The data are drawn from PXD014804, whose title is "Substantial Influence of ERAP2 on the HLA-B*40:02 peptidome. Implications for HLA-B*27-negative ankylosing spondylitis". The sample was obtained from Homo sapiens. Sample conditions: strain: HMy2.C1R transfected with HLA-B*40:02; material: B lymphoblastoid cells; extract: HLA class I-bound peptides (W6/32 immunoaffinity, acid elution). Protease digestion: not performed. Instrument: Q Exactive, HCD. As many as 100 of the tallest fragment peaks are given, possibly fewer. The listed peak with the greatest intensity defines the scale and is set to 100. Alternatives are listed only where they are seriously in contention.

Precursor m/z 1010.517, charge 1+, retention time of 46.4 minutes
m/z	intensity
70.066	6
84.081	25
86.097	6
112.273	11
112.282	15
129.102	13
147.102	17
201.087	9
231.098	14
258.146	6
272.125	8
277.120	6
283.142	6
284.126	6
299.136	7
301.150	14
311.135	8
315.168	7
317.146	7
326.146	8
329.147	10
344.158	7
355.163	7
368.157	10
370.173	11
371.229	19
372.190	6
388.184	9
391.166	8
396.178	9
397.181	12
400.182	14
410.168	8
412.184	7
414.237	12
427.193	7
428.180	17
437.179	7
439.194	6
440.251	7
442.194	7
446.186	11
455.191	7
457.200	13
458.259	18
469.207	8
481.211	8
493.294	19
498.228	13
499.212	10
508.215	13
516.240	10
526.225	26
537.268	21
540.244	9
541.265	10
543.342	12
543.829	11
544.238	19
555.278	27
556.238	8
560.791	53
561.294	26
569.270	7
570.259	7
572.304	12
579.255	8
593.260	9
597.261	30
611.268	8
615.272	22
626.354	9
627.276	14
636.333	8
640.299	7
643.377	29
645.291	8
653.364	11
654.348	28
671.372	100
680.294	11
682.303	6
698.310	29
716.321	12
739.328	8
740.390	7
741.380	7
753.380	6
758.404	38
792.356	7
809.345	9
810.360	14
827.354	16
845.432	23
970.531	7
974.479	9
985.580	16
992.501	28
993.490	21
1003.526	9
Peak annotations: 640.299: y6; 753.380: y7 +I; 258.146: b2 +KE; 371.229: b3 +I; 458.259: b4 +S; 572.304: b5 +N; 671.372: b6 +V; 758.404: b7 +S; 845.432: b8 +S; 440.251: b4-H2O; 555.278: b5-NH3; 653.364: b6-H2O; 654.348: b6-NH3; 740.390: b7-H2O; 741.380: b7-NH3; 643.377: a6; 992.501: precursor-H2O; 993.490: precursor-NH3; 283.142: internal-SNV-H2O; 301.150: internal-SNV; 315.168: internal-ISN; 388.184: internal-SNVS; 414.237: internal-ISNV; 84.081: Imm-K-NH3; 86.097: Imm-L/I
Assignment: KEISNVSSF (99%)
Mods: none | Chemical formula: C44H71N11O16 | Intensity explained: 35% | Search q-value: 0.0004 | From protein: Zinc finger protein Rlf (RLF, Q13129) | Precursor neutral mass: 1009.510 Da | Order taken from the database: K1-E2